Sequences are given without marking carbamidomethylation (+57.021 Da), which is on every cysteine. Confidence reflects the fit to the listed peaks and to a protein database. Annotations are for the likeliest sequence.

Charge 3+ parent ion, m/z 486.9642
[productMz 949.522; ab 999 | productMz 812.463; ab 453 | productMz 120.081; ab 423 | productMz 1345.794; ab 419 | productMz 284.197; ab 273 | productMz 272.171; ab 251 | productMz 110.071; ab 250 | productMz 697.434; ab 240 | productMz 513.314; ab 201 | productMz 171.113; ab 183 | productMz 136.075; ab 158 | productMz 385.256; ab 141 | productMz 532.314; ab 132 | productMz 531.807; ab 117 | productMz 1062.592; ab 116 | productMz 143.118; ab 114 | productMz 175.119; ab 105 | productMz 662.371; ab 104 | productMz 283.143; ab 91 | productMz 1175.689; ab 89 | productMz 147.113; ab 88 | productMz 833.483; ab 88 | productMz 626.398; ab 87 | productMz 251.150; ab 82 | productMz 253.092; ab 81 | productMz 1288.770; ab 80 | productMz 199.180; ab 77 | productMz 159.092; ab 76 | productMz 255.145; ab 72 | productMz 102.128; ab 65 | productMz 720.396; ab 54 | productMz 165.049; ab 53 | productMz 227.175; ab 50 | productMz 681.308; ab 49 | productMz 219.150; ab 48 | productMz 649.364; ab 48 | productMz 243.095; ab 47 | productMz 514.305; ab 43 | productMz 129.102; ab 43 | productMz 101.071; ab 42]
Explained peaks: y1 +R (175.119), y2 +P (272.171), y3 +I (385.256), y4 +Q (513.314), y5 +I (626.398), y6 +A (697.434), y7 +D (812.463), y8 +H (949.522), y9 2+ +L (531.807), y10 +L (1175.689), y11 +L (1288.770), y12 +G (1345.794), b2 +LG (171.113), b3 +L (284.197), b8 (833.483), y2-NH3 (255.145), a2 (143.118), int. LL-CO (199.180), int. LL (227.175), int. LH (251.150), int. HD (253.092), imm Q (101.071), imm H (110.071)
Peptide: LGLLLHDAIQIPR
Reliability: very high, 99%
Alternatives: none close
Modifications: none | Calculated mass: 1457.8718 Da | Precursor error: -0.7 ppm | Explained intensity: 73% | Cleavages seen: 12 of 12 | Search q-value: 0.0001 | Neutral mass: 1457.871 Da

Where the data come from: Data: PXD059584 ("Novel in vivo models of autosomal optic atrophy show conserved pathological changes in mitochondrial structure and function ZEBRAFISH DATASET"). The sample is from Danio rerio. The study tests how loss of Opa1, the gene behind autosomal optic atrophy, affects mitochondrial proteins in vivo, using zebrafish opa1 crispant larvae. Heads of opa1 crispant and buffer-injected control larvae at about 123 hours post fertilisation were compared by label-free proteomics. Proteolysis was carried out with trypsin. Acquisition was done on Q Exactive. Multiply charged fragments may be listed at their singly charged m/z, since the data were charge-deconvoluted.